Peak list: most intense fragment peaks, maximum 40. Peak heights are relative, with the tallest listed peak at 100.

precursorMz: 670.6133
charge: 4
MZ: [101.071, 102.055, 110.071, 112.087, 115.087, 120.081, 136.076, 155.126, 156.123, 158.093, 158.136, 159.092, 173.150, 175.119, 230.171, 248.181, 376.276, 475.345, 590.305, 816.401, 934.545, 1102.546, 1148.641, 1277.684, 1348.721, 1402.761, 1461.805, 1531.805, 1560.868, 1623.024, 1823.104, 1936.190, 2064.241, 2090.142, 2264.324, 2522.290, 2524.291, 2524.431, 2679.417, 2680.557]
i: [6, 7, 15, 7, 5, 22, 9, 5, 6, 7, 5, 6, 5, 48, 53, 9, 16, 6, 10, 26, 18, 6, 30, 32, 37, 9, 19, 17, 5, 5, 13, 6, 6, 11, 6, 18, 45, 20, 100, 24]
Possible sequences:
1. [TMT6plex]-SK[TMT6plex]MEVDEALVFRPEWTQR	99%
Modifications: a TMT 6/10/11-plex tag on the N-terminus and a TMT 6/10/11-plex tag on K2 | Chemical formula: C114[13C]8H193N29[15N]2O34S | Theoretical neutral mass: 2678.4256 Da | Precursor error: -0.6 ppm | Share of listed intensity explained: 53% | Cleavages seen: 9 of 17 | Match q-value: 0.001 | From protein: EPM2A-interacting protein 1 (EPM2AIP1, Q7L775) | Measured neutral mass: 2678.424 Da | Order not fixed by the main ion series: S1-E4, V5-D6, F11-R12, P13-E14, W15-Q17
Labelled peaks:
Q immonium: 101.071
E immonium: 102.055
R-NH3 immonium: 112.087
F immonium: 120.081
y1-NH3: 158.093
W immonium: 159.092
y1: 175.119
tag ion: 230.171
y4: 590.305
y6: 816.401
b4: 934.545
y8-NH3: 1102.546
b6: 1148.641
b7: 1277.684
b8: 1348.721
y11: 1402.761
b9: 1461.805
y12: 1531.805
b10: 1560.868
b14: 2090.142

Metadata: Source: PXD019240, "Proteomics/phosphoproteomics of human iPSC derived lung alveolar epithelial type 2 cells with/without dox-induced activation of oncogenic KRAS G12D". Organism of origin: Homo sapiens. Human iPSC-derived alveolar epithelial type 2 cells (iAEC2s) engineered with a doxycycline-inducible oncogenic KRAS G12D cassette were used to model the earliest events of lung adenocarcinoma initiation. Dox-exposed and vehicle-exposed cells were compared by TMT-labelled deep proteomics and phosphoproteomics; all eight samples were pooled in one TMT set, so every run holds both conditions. Conditions of this sample: strain: iPSC line with NKX2-1 GFP and SFTPC tdTomato reporters; material: iPSC-derived alveolar epithelial type 2 cells; genotype: doxycycline-inducible KRAS G12D in AAVS1; extract: whole proteome; tmt mix: doxycycline vs vehicle. The protease used was trypsin. Spectrometer: Q Exactive HF-X. Peaks come from MaxQuant's processed lists, in which most multiply charged fragments are given as 1+.